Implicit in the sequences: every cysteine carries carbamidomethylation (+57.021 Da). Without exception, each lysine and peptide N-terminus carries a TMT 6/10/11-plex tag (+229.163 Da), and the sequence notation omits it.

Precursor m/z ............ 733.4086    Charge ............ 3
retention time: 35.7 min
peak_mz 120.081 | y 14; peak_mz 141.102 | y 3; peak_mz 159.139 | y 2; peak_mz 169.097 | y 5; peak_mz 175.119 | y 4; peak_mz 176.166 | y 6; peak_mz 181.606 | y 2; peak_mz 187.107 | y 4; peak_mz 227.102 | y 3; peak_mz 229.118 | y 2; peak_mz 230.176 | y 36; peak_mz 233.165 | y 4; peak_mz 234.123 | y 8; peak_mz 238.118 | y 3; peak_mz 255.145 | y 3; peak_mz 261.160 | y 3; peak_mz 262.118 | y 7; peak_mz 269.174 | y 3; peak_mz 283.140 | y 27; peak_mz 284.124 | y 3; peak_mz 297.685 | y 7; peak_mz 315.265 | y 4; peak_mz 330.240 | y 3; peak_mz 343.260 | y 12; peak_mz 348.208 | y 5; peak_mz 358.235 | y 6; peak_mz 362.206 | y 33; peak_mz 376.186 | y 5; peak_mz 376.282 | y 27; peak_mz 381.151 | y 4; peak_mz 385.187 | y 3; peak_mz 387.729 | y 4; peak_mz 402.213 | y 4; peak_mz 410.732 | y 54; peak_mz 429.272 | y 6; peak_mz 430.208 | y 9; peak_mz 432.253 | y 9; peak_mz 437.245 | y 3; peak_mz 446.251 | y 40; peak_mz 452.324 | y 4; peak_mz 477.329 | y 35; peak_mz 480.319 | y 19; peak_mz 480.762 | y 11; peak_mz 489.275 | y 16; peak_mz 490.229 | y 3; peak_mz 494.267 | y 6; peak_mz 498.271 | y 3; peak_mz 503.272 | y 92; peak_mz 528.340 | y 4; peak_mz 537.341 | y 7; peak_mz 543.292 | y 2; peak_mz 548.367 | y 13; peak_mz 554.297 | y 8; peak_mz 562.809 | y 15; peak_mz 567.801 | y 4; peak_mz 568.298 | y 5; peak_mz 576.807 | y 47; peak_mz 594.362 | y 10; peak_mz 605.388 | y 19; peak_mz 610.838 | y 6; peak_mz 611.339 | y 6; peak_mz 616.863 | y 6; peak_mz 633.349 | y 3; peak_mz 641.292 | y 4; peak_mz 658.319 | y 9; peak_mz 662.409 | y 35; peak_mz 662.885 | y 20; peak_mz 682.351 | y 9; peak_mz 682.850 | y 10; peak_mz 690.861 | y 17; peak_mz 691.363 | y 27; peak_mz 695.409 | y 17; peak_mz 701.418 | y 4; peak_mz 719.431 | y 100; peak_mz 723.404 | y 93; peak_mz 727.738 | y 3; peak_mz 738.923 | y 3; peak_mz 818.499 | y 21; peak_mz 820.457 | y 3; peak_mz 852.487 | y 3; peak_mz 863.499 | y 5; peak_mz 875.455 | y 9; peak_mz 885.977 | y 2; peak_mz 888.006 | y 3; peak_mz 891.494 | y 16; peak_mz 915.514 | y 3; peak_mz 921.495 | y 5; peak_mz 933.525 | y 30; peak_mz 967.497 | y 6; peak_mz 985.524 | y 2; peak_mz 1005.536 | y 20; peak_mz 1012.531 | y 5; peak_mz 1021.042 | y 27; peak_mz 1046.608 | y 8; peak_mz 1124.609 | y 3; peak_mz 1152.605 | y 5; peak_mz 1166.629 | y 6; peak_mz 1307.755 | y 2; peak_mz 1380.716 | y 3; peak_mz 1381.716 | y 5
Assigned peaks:
376.28: y1
477.33: y2
548.37: y3
605.39: y4
662.41: y5
719.43: y6
818.50: y7
933.53: y8
1046.61: y9
343.26: b1
480.32: b2
537.34: b3
269.17: b3++
594.36: b4
297.69: b4++
723.40: b5
362.21: b5++
820.46: b6
410.73: b6++
891.49: b7
446.25: b7++
1005.54: b8
503.27: b8++
1152.61: b9
576.81: b9++
633.35: b10++
1380.72: b11
690.86: b11++
701.42: y6-H2O
915.51: y8-H2O
437.25: b7-H2O++
494.27: b8-H2O++
567.80: b9-H2O++
568.30: b9-NH3++
682.35: b11-NH3++
315.27: a1
452.32: a2
695.41: a5
863.50: a7
1124.61: a9
727.74: parent-NH3+++
141.10: PA-CO internal
169.10: PA internal
227.10: EP internal
229.12: LD internal
233.17: FL-CO internal
234.12: NF-CO internal
261.16: FL internal
262.12: NF internal
283.14: PAN internal
284.12: GEP internal
376.19: FLD internal
381.15: HGGE internal
430.21: PANF internal
490.23: NFLD internal
120.08: Imm-F
682.85: b11-NH3++ 13C
691.36: b11++ 13C
1381.72: b11 13C
Best hit: LHGGEPANFLDVGGGATK
Match confidence: near certain
Molecular formula: C92[13C]8H158N24[15N]2O29
Calculated monoisotopic mass: 2197.1897 Da
Intensity explained: 78%
Bonds covered: 17 of 17
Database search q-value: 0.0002
Source protein: Succinate--CoA ligase [ADP-forming] subunit beta (sucC, P0A838)
Species: Escherichia coli
Observed mass: 2197.204 Da
Residues whose order the peaks leave open: none

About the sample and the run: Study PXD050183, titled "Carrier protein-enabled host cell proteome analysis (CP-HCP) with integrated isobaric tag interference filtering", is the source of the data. The sample derives from Escherichia coli. Protease for the digest: trypsin. Instrument used: Orbitrap Fusion. Fragmentation used: HCD.